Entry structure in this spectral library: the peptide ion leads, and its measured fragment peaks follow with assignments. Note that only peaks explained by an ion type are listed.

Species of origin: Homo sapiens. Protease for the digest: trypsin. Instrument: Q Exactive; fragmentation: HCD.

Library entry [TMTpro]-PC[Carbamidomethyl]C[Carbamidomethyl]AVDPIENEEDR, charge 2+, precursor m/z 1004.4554
112.087 0.02 (imm. R-17)
158.093 0.03 (y1-17)
175.119 0.25 (y1)
183.150 0.03 (int(PI-28))
211.144 0.02 (int(PI))
244.093 0.02 (int(EN))
273.119 0.03 (y2-17)
290.146 0.08 (y2)
305.214 0.11 (intact tag)
340.187 0.02 (int(PIE))
419.188 0.04 (y3)
454.230 0.02 (int(PIEN))
548.232 0.02 (y4)
562.298 0.03 (b2)
583.274 0.02 (int(PIENE))
645.248 0.03 (y5-17)
662.274 0.10 (y5)
694.334 0.04 (a3)
712.318 0.02 (int(PIENEE))
722.328 0.04 (b3)
765.370 0.03 (a4)
791.318 0.03 (y6)
793.365 0.07 (b4)
892.433 0.05 (b5)
983.440 0.03 (y8-18)
984.431 0.05 (y8-17)
1001.453 1.00 (y8)
1007.460 0.17 (b6)
1286.589 0.03 (y11)
1606.646 0.02 (y13)
Probability: 99%

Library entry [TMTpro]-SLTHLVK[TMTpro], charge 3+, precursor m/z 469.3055
110.072 1.00 (imm. H)
211.119 0.02 (int(TH-28))
223.155 0.04 (int(HL-28))
239.114 0.02 (int(TH))
251.150 0.04 (int(HL))
305.214 0.05 (intact tag)
352.198 0.02 (int(LTH))
363.217 0.04 (b4-18^2)
364.252 0.01 (a1)
372.222 0.09 (b4^2)
392.246 0.14 (b1)
428.764 0.01 (b5^2)
451.320 0.23 (y1)
477.336 0.04 (a2)
487.320 0.03 (b2-18)
505.330 0.19 (b2)
550.388 0.22 (y2)
578.383 0.06 (a3)
588.367 0.19 (b3-18)
606.378 0.42 (b3)
663.472 0.08 (y3)
715.442 0.02 (a4)
725.427 0.01 (b4-18)
743.437 0.04 (b4)
800.532 0.01 (y4)
Probability: 99%

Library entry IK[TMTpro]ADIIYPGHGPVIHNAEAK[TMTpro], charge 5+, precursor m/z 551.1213
110.072 1.00 (imm. H)
136.076 0.41 (imm. Y)
252.109 0.10 (int(GHG))
254.150 0.09 (int(GPV))
292.140 0.11 (int(PGH))
300.155 0.19 (int(ADI))
305.214 0.70 (intact tag)
349.162 0.08 (int(PGHG))
451.320 0.47 (y1)
487.272 0.12 (y6^2)
504.346 0.07 (y2-18)
522.357 0.36 (y2)
544.306 0.06 (y13^3)
545.282 0.11 (int(PGHGPV))
546.394 0.23 (b2)
619.374 0.34 (int(K[TMTpro]AD))
651.400 0.22 (y3)
670.387 0.12 (y10^2)
722.437 0.24 (y4)
732.459 0.29 (b4)
738.916 0.06 (y11^2)
767.427 0.08 (y12^2)
815.953 0.17 (y13^2)
836.479 0.19 (y5)
845.542 0.06 (b5)
973.539 0.11 (y6)
Probability: 99%